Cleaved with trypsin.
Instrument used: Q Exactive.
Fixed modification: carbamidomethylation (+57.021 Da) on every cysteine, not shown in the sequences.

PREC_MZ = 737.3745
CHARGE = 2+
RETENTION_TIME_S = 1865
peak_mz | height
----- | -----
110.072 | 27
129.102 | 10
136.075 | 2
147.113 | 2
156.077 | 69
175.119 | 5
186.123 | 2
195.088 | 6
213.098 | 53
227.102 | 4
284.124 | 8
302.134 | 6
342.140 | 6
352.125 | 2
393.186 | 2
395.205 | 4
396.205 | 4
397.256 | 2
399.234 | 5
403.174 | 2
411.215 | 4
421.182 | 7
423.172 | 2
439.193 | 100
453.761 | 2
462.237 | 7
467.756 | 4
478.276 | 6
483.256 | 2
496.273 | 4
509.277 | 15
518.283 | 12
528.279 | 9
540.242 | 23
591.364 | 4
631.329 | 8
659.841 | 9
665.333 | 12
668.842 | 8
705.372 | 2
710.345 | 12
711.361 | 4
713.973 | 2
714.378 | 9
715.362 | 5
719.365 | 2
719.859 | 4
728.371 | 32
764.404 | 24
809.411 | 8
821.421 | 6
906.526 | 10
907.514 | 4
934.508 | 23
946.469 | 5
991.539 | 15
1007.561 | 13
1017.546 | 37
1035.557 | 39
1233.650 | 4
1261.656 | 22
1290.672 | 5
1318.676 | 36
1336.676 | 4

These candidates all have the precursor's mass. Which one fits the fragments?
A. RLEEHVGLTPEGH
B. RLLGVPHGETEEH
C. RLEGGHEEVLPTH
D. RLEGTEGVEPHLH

Option A: RLEEHVGLTPEGH.

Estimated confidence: 99%
Peak annotations:
110.072 immonium H
156.077 y1
195.088 y2-H2O
213.098 y2
227.102 internal-PE
284.124 internal-PEG
342.140 y3
396.205 y8-H2O++
399.234 b3
411.215 b7++
421.182 y4-H2O
439.193 y4
467.756 b8++
509.277 b9-H2O++
518.283 b9++
528.279 b4
540.242 y5
631.329 b11++
659.841 b12++
665.333 b5
710.345 y7
728.371 parent-H2O++
764.404 b6
809.411 y8
821.421 b7
934.508 b8
946.469 y9
1007.561 a9
1017.546 b9-H2O
1035.557 b9
1233.650 a11
1261.656 b11
1290.672 a12
1318.676 b12